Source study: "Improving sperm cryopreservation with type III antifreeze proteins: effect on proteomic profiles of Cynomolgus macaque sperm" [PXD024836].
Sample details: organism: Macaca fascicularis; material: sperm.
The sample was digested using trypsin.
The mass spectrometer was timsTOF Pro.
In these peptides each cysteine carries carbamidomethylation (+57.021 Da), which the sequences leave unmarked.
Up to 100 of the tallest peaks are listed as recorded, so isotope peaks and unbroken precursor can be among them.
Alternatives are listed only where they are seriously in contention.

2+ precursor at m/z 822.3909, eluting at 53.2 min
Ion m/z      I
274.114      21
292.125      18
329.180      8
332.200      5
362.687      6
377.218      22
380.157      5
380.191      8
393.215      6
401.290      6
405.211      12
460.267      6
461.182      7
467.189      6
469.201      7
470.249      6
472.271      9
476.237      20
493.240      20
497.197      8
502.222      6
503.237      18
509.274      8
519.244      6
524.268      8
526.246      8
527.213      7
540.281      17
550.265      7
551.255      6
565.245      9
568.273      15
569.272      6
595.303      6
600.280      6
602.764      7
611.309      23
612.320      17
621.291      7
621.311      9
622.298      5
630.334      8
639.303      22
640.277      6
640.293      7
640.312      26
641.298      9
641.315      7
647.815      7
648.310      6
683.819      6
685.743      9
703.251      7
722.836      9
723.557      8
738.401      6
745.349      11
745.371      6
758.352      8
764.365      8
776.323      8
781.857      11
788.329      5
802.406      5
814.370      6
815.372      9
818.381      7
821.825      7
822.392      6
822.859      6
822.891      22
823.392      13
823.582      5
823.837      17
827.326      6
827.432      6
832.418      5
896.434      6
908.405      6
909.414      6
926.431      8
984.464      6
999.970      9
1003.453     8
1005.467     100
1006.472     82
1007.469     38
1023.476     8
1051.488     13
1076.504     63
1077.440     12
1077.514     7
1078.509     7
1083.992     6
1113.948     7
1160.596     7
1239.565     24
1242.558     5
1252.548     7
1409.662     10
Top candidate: FSGLYAPYWEPSAR
Match probability: 99%
Mods: none | Theoretical neutral mass: 1642.7780 Da | Error: -6.5 ppm | Explained intensity: 43% | Bonds covered: 7 of 13 | Neutral mass: 1642.767 Da
Annotated peaks: 745.371 (y6), 908.405 (y7), 1005.467 (y8), 503.237 (y8 2+), 1076.504 (y9), 1239.565 (y10), 1409.662 (y12), 292.125 (b3), 405.211 (b4), 568.273 (b5), 639.303 (b6), 274.114 (b3-H2O), 550.265 (b5-H2O), 621.311 (b6-H2O), 611.309 (a6), 822.392 (precursor 2+), 569.272 (b5 isotope), 909.414 (y7 isotope), 1006.472 (y8 isotope), 1007.469 (y8 2nd isotope), 1077.514 (y9 isotope), 1078.509 (y9 2nd isotope)